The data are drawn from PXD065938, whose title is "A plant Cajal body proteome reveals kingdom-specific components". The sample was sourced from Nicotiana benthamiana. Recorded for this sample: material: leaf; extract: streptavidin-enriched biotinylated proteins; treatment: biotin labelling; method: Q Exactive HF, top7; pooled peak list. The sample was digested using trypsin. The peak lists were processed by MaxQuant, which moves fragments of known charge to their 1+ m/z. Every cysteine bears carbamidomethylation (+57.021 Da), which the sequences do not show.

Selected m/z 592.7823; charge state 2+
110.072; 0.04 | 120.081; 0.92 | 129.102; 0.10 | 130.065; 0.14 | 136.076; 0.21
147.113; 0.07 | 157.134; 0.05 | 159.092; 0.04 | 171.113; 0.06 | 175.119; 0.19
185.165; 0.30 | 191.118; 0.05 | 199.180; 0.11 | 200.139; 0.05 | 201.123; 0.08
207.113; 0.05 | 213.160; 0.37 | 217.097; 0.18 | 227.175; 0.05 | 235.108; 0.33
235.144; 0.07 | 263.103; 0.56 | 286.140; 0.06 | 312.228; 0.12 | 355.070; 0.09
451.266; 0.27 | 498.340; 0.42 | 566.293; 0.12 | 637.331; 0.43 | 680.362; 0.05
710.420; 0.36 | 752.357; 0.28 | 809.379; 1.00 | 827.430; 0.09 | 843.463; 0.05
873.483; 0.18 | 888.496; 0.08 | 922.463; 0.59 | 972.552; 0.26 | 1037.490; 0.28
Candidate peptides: {"FDLGDADYLR": "almost certain"}
Modified residues: none | Molecular formula: C53H77N13O18 | Calculated monoisotopic mass: 1183.5510 Da | Precursor mass error: -0.8 ppm | Share of listed intensity explained: 60% | Bonds covered: 8 of 9 | Order not fixed by the main ion series: Y8-L9
Fragment assignments: {"120.081": "imm(F)", "136.076": "imm(Y)", "171.113": "internal LG", "175.119": "y1", "235.108": "a2", "263.103": "b2", "286.140": "internal DLG", "451.266": "y3", "566.293": "y4", "637.331": "y5", "752.357": "y6", "809.379": "y7", "922.463": "y8", "1037.490": "y9"}